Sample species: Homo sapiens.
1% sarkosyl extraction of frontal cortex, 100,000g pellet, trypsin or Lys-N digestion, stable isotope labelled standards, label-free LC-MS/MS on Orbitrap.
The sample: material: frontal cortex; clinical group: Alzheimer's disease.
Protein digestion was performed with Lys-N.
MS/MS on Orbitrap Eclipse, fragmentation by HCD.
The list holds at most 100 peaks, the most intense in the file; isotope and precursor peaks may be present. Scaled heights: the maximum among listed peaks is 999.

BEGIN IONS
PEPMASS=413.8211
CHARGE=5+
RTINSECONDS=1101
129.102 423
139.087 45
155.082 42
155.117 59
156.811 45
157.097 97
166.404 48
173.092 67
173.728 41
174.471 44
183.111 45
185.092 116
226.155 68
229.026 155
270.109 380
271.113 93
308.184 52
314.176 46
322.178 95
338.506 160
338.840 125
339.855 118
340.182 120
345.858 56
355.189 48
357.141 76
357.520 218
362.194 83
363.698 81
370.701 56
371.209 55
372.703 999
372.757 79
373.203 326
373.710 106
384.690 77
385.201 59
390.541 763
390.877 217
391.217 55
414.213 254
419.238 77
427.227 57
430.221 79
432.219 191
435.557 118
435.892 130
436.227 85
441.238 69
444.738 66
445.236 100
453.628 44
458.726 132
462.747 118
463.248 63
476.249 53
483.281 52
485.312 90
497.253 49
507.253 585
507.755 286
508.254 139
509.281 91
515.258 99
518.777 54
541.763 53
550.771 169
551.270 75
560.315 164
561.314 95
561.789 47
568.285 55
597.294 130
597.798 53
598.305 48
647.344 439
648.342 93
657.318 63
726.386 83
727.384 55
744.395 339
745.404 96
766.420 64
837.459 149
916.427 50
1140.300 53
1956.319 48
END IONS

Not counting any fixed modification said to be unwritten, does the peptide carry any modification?
Yes, the peptide is modified: deamidation on N4.

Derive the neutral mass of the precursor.
2064.069 Da; that is (m/z − 1.00728) times 5.

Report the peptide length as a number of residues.
The peptide has 20 residues.

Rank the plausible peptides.
KAAN[+0.9840]RTPPKSPGDPSKDRAA, highly likely, 90%

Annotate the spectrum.
155.082 -> int. PG | 183.111 -> b2-NH3 | 185.092 -> b4-NH3^2 | 226.155 -> int. PK | 270.109 -> int. PGD | 271.113 -> int. PGD 13C | 322.178 -> b6^2 | 338.506 -> y10^3 | 338.840 -> y10^3 13C | 357.141 -> int. SPGD | 362.194 -> b7-NH3^2 | 363.698 -> y7-H2O^2 | 370.701 -> b7^2 | 372.703 -> y7^2 | 373.203 -> y7^2 13C | 414.213 -> y4-H2O | 419.238 -> b8^2 | 430.221 -> y8^2 | 432.219 -> y4 | 441.238 -> b13^3 | 458.726 -> y9^2 | 483.281 -> b9^2 | 507.253 -> y10^2 | 507.755 -> y10^2 13C | 508.254 -> y10^2 13C2 | 541.763 -> y11-H2O^2 | 550.771 -> y11^2 | 551.270 -> y11^2 13C | 560.315 -> y5 | 561.314 -> y5 13C | 647.344 -> y6 | 648.342 -> y6 13C | 726.386 -> y7-H2O | 727.384 -> y7-H2O 13C | 744.395 -> y7 | 745.404 -> y7 13C | 837.459 -> b8

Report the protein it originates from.
Tubulin polymerization-promoting protein (TPPP, O94811), residues 9 to 28.

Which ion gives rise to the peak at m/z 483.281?
Peak m/z 483.281 -> b9^2: the first 9 residues (KAANRTPPK), charge 2+.

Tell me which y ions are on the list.
y4, y5, y6, y7, y8, y9, y10 and y11.

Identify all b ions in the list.
b6, b7, b8, b9 and b13.